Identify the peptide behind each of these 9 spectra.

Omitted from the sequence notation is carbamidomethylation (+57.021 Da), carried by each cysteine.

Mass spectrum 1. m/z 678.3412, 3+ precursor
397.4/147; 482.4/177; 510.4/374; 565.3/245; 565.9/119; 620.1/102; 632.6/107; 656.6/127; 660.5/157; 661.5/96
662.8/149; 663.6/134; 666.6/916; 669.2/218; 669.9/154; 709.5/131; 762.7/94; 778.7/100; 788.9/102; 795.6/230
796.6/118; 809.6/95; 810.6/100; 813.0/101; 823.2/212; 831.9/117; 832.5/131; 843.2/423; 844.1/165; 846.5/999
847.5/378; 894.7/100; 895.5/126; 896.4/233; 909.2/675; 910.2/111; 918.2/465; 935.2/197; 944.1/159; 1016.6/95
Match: VVTAPQIADLETDSDMTVK
Confidence: 90%
Theoretical neutral mass: 2032.0034 Da
Bond coverage: 9 of 18
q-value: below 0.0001
Fragment assignments: 896.4: y8, 662.8: y12²⁺, 831.9: y15²⁺, 918.2: y17²⁺, 709.5: b7, 895.5: b9, 620.1: b12²⁺, 778.7: b15²⁺, 894.7: b17²⁺, 944.1: b18²⁺, 909.2: y17-H2O²⁺, 935.2: b18-H2O²⁺

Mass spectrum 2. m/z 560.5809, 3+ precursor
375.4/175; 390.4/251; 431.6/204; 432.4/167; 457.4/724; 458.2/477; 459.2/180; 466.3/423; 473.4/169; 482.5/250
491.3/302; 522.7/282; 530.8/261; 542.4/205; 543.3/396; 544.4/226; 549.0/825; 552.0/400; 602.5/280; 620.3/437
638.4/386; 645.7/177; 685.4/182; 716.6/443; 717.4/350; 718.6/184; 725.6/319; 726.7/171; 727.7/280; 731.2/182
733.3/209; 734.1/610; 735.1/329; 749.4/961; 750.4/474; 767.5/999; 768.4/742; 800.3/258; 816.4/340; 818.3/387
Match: DDDIEETLEETGWK
Confidence: 99%
Theoretical neutral mass: 1678.7210 Da
Bond coverage: 8 of 13
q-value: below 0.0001
Organism: Magallana gigas
Fragment assignments: 491.3: y4, 620.3: y5, 749.4: y6, 375.4: y6²⁺, 431.6: y7²⁺, 482.5: y8²⁺, 725.6: y12²⁺, 818.3: b7, 466.3: b8²⁺, 530.8: b9²⁺, 645.7: b11²⁺, 767.5: b13²⁺, 800.3: b7-H2O, 457.4: b8-H2O²⁺, 750.4: y6 M+1

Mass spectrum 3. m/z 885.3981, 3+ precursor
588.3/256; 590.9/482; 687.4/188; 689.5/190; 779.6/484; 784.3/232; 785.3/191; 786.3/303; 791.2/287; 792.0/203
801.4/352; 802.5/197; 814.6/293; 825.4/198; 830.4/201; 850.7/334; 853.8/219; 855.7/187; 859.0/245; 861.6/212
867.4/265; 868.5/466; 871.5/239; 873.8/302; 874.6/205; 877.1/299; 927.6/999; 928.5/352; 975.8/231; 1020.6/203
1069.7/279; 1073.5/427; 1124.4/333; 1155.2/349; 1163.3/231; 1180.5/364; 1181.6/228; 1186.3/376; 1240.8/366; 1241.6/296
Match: CVAWVANPEFGENPEESDIYTAR
Confidence: 90%
Theoretical neutral mass: 2653.1755 Da
Bond coverage: 9 of 22
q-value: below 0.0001
Fragment assignments: 825.4: y7, 1180.5: y10, 590.9: y10²⁺, 814.6: y14²⁺, 927.6: y16²⁺, 1069.7: y19²⁺, 687.4: b6, 801.4: b7, 786.3: b14²⁺, 850.7: b15²⁺, 1240.8: b22²⁺, 784.3: b7-NH3, 802.5: b7 M+1, 1181.6: y10 M+1

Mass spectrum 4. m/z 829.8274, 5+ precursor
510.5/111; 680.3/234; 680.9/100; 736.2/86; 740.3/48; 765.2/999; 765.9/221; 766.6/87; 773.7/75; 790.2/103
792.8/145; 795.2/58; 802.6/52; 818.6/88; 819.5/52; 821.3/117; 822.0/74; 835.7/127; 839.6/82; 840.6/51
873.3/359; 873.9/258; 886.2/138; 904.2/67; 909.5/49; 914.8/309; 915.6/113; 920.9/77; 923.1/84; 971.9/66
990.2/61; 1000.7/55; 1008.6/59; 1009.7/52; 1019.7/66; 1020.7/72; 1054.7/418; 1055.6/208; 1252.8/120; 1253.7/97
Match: TFGDGLVHSSHIDVLVEGDEPLGEIPPPSLTPEIHEIAK
Confidence: 90%
Theoretical neutral mass: 4144.1005 Da
Bond coverage: 8 of 38
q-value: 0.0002
Fragment assignments: 765.2: y14²⁺, 886.2: y16²⁺, 914.8: y17²⁺, 680.3: y19³⁺, 790.2: b15²⁺, 904.2: b17²⁺, 990.2: b19²⁺, 1054.7: b20²⁺, 1252.8: b24²⁺, 835.7: b24³⁺, 873.3: b25³⁺, 821.3: y7-H2O or y15²⁺, 839.6: y7 or b16²⁺

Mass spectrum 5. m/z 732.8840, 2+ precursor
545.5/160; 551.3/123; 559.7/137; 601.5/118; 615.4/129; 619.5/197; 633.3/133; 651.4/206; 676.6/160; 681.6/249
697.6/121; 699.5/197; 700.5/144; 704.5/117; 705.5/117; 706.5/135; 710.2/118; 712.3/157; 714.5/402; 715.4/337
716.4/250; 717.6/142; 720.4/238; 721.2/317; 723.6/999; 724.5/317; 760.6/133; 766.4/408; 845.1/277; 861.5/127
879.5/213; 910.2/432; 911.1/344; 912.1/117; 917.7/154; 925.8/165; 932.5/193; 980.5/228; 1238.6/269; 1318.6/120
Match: LIEETLDNGSFVK
Confidence: 99%
Theoretical neutral mass: 1463.7508 Da
Bond coverage: 7 of 12
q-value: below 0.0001
Fragment assignments: 651.4: y6, 766.4: y7, 879.5: y8, 980.5: y9, 1238.6: y11, 676.6: y12²⁺, 699.5: b6, 1318.6: b12, 633.3: y6-H2O, 861.5: y8-H2O, 723.6: parent-H2O²⁺

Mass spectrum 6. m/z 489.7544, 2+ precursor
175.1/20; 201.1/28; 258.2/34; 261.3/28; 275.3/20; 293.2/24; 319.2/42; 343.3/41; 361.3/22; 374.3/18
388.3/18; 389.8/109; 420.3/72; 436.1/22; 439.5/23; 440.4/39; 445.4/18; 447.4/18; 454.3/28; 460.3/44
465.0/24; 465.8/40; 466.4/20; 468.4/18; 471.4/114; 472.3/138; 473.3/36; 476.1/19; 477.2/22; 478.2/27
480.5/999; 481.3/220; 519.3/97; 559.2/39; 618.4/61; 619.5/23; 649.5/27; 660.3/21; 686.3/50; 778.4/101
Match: VTCVVTGSR
Confidence: 99%
Theoretical neutral mass: 977.4964 Da
Bond coverage: 7 of 8
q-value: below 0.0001
Fragment assignments: 175.1: y1, 319.2: y3, 420.3: y4, 519.3: y5, 618.4: y6, 778.4: y7, 389.8: y7²⁺, 440.4: y8²⁺, 201.1: b2, 361.3: b3, 460.3: b4, 559.2: b5, 660.3: b6, 343.3: b3-H2O, 480.5: parent-H2O²⁺, 619.5: y6 M+1

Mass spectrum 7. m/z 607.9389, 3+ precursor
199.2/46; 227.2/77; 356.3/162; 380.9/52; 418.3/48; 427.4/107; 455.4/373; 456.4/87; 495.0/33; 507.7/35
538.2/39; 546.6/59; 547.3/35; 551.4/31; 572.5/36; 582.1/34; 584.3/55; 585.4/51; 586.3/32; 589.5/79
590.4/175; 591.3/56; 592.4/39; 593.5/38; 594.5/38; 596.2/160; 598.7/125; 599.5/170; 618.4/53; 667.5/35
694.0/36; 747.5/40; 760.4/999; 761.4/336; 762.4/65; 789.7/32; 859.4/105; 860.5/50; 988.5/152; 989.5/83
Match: ENSGTIQANCESLDQR
Confidence: 90%
Theoretical neutral mass: 1820.7959 Da
Bond coverage: 5 of 15
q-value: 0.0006
Fragment assignments: 418.3: y3, 618.4: y5, 747.5: y6, 667.5: y11²⁺, 760.4: b14²⁺, 584.3: b6-H2O, 694.0: b13-H2O²⁺

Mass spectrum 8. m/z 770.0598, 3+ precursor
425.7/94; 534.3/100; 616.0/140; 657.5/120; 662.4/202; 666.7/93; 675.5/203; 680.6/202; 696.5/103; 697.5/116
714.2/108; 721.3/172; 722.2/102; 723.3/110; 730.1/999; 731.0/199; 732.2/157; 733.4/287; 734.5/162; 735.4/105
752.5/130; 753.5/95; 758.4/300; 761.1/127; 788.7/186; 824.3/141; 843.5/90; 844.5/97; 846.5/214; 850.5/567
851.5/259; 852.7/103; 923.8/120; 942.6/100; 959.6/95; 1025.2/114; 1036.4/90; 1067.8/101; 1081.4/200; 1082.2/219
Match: SNGGFYLGSIGGPAAILAQNCIK
Confidence: 90%
Theoretical neutral mass: 2307.1682 Da
Bond coverage: 7 of 22
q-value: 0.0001
Fragment assignments: 534.3: y4, 662.4: y5, 733.4: y6, 846.5: y7, 959.6: y8, 923.8: y18²⁺, 675.5: b15²⁺, 788.7: b17²⁺, 824.3: b18²⁺, 1025.2: b21²⁺, 942.6: y8-NH3, 721.3: b7-H2O, 722.2: b7-H2O M+1, 734.5: y6 M+1

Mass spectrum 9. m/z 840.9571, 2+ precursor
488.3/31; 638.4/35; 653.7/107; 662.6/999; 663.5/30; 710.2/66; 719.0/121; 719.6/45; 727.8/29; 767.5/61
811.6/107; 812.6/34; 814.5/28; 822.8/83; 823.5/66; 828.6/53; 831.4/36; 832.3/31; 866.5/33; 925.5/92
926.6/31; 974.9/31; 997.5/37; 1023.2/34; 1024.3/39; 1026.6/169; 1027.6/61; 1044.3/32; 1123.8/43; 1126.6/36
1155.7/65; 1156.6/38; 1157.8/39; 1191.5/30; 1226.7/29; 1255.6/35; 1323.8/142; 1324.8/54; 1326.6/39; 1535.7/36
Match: EDLPAETNPILELVK
Confidence: 99%
Theoretical neutral mass: 1679.8982 Da
Bond coverage: 8 of 14
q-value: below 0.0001
Organism: Magallana gigas
Fragment assignments: 488.3: y4, 811.6: y7, 925.5: y8, 1026.6: y9, 1155.7: y10, 1226.7: y11, 1323.8: y12, 662.6: y12²⁺, 719.0: y13²⁺, 653.7: y12-H2O²⁺, 767.5: y14-H2O²⁺, 812.6: y7 M+1, 926.6: y8 M+1, 1027.6: y9 M+1, 1156.6: y10 M+1, 1324.8: y12 M+1

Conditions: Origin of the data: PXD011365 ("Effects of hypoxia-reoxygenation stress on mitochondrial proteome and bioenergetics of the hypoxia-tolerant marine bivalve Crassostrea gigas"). Organism of origin: Magallana gigas. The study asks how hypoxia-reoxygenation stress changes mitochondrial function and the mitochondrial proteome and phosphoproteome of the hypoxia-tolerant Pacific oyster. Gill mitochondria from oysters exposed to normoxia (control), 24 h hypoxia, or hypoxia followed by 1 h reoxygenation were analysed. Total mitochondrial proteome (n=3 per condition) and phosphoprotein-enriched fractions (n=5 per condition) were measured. The protein sample was treated with trypsin for digestion. The fragment scans are low resolution (about ±0.5 m/z).